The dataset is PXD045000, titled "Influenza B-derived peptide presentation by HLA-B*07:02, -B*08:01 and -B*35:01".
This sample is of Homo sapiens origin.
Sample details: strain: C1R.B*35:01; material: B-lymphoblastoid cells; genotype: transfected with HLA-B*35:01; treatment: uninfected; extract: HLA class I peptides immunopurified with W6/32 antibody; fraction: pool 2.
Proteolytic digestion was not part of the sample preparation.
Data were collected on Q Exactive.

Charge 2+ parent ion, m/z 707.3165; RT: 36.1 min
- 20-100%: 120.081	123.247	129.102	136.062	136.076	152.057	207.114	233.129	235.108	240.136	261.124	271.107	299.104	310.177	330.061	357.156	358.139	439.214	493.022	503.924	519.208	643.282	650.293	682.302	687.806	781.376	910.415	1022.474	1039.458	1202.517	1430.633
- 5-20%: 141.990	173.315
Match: NPYEEVDQEKY (99%)
Modifications: none
Calculated monoisotopic mass: 1412.6096 Da
Error: +6.3 ppm
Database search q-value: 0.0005
Protein: Mitochondrial genome maintenance exonuclease 1 (MGME1, Q9BQP7)
Neutral mass: 1412.618 Da
Peaks accounted for:
136.076 → imm. Y
233.129 → PY-CO internal
261.124 → PY internal
310.177 → y(2)
357.156 → b(3)-H2O
358.139 → b(3)-NH3
439.214 → y(3)
519.208 → PYEE internal
650.293 → y(10)++
682.302 → y(5)
781.376 → y(6)
910.415 → y(7)
1039.458 → y(8)
1202.517 → y(9)